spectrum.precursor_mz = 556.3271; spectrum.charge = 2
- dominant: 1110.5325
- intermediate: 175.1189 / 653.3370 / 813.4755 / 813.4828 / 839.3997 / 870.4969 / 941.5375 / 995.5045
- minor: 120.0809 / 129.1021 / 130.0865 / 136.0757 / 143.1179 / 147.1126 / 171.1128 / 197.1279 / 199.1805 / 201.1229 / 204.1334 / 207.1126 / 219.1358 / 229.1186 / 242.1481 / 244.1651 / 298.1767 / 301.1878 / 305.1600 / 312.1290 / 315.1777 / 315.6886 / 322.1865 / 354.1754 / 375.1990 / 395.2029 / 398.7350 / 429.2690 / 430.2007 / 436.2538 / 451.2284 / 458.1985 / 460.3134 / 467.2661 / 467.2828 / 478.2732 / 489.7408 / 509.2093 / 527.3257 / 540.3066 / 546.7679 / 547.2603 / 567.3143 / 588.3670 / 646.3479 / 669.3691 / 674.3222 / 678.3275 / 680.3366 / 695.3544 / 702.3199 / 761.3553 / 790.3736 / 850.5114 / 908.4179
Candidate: AVAGPQQLLSK
Probability correct: 99%
PTMs: none
Chemical formula: C49H86N14O15
Calculated mass: 1110.6397 Da
Error: -0.1 ppm
Cleavages seen: 6 of 10
Taxon: Chlamydomonas reinhardtii
Measured neutral mass: 1110.640 Da
Order not shown by the fragments: A1-V2, P5-Q6, L8-S10
Fragment ions: y9 941.5375; y8 870.4969; y7 813.4828; a2 143.1179; y5 588.3670; b2 171.1128; y1-H2O 129.1021; y1 147.1126; y4 460.3134; y7-NH3^2 398.7350; b3 242.1481; y1-NH3 130.0865
Likely also present: DRGEPFSFR/2 at m/z 555.77, with y1 175.1189; y2 322.1865; b4 458.1985; y5 653.3370; b6 702.3199; y7 839.3997; y8 995.5045

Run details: Source organism: Chlamydomonas reinhardtii. Protein digestion was performed with trypsin. The experiment used Q Exactive HF as its mass spectrometer.